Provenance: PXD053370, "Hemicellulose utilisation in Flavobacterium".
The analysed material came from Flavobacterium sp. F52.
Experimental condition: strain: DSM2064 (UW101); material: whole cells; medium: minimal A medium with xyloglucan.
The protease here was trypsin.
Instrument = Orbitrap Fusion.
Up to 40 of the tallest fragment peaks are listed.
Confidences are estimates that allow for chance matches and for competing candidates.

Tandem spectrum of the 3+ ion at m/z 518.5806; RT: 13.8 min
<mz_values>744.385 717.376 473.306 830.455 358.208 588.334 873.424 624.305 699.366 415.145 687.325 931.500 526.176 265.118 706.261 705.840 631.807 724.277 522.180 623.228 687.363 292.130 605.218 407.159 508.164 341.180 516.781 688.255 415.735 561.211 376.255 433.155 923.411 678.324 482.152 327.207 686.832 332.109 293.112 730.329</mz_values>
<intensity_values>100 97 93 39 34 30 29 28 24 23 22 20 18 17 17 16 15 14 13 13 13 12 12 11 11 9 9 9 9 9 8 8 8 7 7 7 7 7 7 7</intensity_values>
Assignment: YQDDTTIEDPKTK (99%)
Modifications: none
Molecular formula: C66H104N16O27
Explained intensity: 58%
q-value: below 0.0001
Assigned peaks:
717.376	y6
473.306	y4
830.455	y7
588.334	y5
699.366	y6-18
687.325	y12-17^2
931.500	y8
706.261	b6-18
631.807	y11^2
724.277	b6
522.180	b4
623.228	b5
292.130	b2
605.218	b5-18
407.159	b3
341.180	internal DPK
516.781	y9^2
415.735	y7^2
376.255	y3
433.155	internal DDTT
686.832	y12-18^2
332.109	internal DDT
Another precursor seems to contribute: YEGSIEPNK, 2+, precursor 518.75. Ions: b2 293.112, y3 358.208, y6 687.363, y7 744.385, y8 873.424